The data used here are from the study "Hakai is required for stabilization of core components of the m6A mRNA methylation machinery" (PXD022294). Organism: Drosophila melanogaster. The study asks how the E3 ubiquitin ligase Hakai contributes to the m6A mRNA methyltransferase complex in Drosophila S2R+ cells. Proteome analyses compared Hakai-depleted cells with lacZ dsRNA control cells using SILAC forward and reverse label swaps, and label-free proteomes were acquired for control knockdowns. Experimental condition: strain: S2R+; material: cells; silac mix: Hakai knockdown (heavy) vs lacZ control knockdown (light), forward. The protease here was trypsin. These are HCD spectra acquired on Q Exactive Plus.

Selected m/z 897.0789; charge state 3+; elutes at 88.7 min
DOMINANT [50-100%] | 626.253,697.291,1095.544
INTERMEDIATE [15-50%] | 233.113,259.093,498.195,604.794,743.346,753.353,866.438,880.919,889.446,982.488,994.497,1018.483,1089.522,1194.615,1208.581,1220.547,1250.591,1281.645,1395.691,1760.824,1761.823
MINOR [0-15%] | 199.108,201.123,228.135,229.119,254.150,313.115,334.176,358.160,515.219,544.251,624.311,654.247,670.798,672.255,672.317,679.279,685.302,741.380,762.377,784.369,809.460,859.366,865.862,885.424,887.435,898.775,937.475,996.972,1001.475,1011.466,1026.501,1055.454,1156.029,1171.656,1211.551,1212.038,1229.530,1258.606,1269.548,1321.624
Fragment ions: 233.113 y(2) +VD, 1250.591 y(12), 1321.624 y(13) +A, 996.972 y(19)++, 313.115 b(4), 498.195 b(6) +GQ, 626.253 b(7) +Q, 697.291 b(8) +A, 1055.454 b(11) +PNF, 679.279 b(8)-H2O, 1156.029 b(24)-NH3++, 1220.547 b(25)-NH3++, 358.160 int. VEE, 544.251 int. PNFGQ
Candidate: [Delta:H(2)C(2)]-GGGDGQQAPNFGQQAGGYKGPTVEEVD
Confidence: 40%
Observed mass: 2688.215 Da